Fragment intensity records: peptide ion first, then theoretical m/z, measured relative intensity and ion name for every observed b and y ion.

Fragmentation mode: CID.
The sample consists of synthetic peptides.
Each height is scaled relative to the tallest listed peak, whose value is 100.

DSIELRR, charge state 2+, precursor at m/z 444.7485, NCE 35
175.119;9 (y1)
203.066;1 (b2)
287.177;2 (y4 2+)
331.220;1 (y2)
343.719;4 (y5 2+)
387.235;100 (y6 2+)
573.347;3 (y4)
714.378;10 (b6)

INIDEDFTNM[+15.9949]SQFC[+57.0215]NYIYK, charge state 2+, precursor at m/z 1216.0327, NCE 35
423.260;18 (y3)
456.245;8 (b4)
585.288;8 (b5)
586.324;21 (y4)
685.299;2 (y10 2+)
700.366;39 (y5)
792.845;1 (y12 2+)
847.383;20 (b7)
860.397;61 (y6)
866.379;4 (y13 2+)
948.431;21 (b8)
988.414;10 (y15 2+)
1007.466;100 (y7)
1045.927;18 (y16 2+)
1062.474;18 (b9)
1102.469;30 (y17 2+)
1135.524;33 (y8)
1159.491;4 (y18 2+)
1222.556;19 (y9)
1296.541;8 (b11)
1369.592;42 (y10)
1424.600;29 (b12)
1483.634;77 (y11)
1571.668;19 (b13)
1584.682;73 (y12)
1731.750;42 (y13)
1845.742;9 (b15)
1846.777;31 (y14)
1975.820;9 (y15)

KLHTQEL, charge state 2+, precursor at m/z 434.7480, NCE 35
132.102;5 (y1)
242.186;11 (b2)
261.145;7 (y2)
304.679;6 (b5 2+)
369.201;100 (b6 2+)
370.701;7 (y6 2+)
379.245;52 (b3)
389.203;6 (y3)
480.293;9 (b4)
490.251;25 (y4)
608.352;21 (b5)
627.310;18 (y5)
737.394;16 (b6)
740.394;7 (y6)